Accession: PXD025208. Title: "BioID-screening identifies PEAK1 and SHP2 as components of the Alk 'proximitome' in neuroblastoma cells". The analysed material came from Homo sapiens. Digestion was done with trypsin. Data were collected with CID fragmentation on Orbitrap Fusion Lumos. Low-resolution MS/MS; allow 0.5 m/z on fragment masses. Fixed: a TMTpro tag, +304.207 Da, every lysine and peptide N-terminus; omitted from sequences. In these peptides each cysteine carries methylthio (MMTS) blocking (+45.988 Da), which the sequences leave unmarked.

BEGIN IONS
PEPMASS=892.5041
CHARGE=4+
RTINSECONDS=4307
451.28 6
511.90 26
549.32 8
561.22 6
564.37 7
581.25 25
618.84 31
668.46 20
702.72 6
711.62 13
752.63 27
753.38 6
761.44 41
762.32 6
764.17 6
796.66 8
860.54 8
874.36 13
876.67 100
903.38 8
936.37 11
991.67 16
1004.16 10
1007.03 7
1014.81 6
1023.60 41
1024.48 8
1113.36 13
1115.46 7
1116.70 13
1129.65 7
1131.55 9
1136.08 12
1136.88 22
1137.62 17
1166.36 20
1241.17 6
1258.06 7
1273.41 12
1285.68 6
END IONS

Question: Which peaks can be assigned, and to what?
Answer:
- y4+, 549.32
- y6+ +PD, 761.44
- y7+ +V, 860.54
- y11++, 796.66
- y15++, 1023.60
- y17++ +SV, 1116.70
- y18++ +V, 1166.36
- y20++ +VD, 1273.41
- b4++, 511.90
- b6++ +VD, 618.84
- b7++ +V, 668.46
- b17+++, 903.38
- b18+++ +V, 936.37
- y15-H2O++, 1014.81
- y6+ iso1, 762.32

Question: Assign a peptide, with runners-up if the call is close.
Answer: IKGDVDVSVPEVEGKLEVPDM[+15.9949]NIR, 99%

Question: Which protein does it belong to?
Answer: Neuroblast differentiation-associated protein AHNAK (AHNAK, Q09666), residues 2467 to 2490.

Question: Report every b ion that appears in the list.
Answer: b4, b6, b7, b17 and b18.